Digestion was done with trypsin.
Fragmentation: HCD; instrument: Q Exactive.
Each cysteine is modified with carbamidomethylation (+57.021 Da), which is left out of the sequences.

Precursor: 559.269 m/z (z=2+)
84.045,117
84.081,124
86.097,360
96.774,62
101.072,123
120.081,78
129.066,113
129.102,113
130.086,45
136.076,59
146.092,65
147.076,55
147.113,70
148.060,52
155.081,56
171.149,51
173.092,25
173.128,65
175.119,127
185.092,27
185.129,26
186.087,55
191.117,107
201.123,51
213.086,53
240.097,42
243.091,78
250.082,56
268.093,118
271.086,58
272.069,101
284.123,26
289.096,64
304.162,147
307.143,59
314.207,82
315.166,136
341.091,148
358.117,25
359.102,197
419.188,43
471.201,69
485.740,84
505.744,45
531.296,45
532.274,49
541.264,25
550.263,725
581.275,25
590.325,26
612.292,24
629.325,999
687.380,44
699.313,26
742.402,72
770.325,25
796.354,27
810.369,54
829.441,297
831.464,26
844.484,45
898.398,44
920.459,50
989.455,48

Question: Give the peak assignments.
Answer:
y1: 148.060
y2: 304.162
y3: 419.188
y4: 532.274
y5: 629.325
y5^2+: 315.166
y6: 742.402
y7: 829.441
b2: 289.096
b8^2+: 485.740
y5-NH3: 612.292
b2-H2O: 271.086
b2-NH3: 272.069
b3-H2O: 358.117
b3-NH3: 359.102
b4-H2O: 471.201
a1: 101.072
precursor-H2O^2+: 550.263
int SL-CO: 173.128
int SL: 201.123
Imm-E-H2O: 84.045
Imm-L/I: 86.097

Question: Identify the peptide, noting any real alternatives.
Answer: QCSLPLDRE
Posterior probability: 0.99

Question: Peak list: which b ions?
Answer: b2 and b8.

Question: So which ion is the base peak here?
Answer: At m/z 629.325: y5, corresponding to the last 5 residues (PLDRE), charge 1+.